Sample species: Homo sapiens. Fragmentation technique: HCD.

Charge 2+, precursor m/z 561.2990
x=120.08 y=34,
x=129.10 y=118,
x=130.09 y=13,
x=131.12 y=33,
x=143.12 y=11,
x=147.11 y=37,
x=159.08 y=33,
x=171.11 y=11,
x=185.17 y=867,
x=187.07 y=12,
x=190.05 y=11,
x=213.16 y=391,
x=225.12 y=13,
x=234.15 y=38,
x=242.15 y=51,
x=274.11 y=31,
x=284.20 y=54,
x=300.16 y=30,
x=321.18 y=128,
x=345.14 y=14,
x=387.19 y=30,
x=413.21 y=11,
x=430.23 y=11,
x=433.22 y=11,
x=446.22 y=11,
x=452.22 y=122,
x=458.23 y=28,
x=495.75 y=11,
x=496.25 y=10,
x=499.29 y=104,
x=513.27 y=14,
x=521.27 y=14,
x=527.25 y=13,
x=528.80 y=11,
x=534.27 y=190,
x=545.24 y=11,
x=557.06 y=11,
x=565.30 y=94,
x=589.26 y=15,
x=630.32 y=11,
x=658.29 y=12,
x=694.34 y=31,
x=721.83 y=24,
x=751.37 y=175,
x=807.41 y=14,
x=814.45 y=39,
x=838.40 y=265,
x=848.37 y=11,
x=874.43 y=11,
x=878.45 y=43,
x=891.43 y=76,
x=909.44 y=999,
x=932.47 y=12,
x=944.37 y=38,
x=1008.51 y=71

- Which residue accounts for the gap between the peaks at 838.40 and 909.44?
  It works out to 71.04, which fits alanine (A) (residue mass 71.04).

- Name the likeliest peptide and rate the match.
  LVASGELMSSK (99%)

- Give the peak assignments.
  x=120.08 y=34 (?),
x=129.10 y=118 (y1-18),
x=130.09 y=13 (y1-17),
x=131.12 y=33 (?),
x=143.12 y=11 (VA-28 internal),
x=147.11 y=37 (y1),
x=159.08 y=33 (AS internal),
x=171.11 y=11 (VA internal),
x=185.17 y=867 (a2),
x=187.07 y=12 (GE internal),
x=190.05 y=11 (?),
x=213.16 y=391 (b2),
x=225.12 y=13 (?),
x=234.15 y=38 (y2),
x=242.15 y=51 (?),
x=274.11 y=31 (SGE internal),
x=284.20 y=54 (b3),
x=300.16 y=30 (GEL internal),
x=321.18 y=128 (y3),
x=345.14 y=14 (ASGE internal),
x=387.19 y=30 (SGEL internal),
x=413.21 y=11 (?),
x=430.23 y=11 (?),
x=433.22 y=11 (?),
x=446.22 y=11 (y9-18^2+),
x=452.22 y=122 (y4),
x=458.23 y=28 (?),
x=495.75 y=11 (y10-18^2+),
x=496.25 y=10 (y10-17^2+),
x=499.29 y=104 (?),
x=513.27 y=14 (?),
x=521.27 y=14 (?),
x=527.25 y=13 (?),
x=528.80 y=11 (?),
x=534.27 y=190 (?),
x=545.24 y=11 (?),
x=557.06 y=11 (?),
x=565.30 y=94 (y5),
x=589.26 y=15 (?),
x=630.32 y=11 (?),
x=658.29 y=12 (?),
x=694.34 y=31 (?),
x=721.83 y=24 (?),
x=751.37 y=175 (y7),
x=807.41 y=14 (?),
x=814.45 y=39 (?),
x=838.40 y=265 (y8),
x=848.37 y=11 (?),
x=874.43 y=11 (?),
x=878.45 y=43 (?),
x=891.43 y=76 (y9-18),
x=909.44 y=999 (y9),
x=932.47 y=12 (?),
x=944.37 y=38 (?),
x=1008.51 y=71 (y10)

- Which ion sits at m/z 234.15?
  mz=234.15; ion=y2; description=the last 2 residues (SK), charge 1+

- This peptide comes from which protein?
  U5 small nuclear ribonucleoprotein 200 kDa helicase (SNRNP200, O75643), residues 244 to 254.

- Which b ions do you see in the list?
  b2 and b3.

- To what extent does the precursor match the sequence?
  Error in ppm: +3.2 (calculated m/z 561.2972).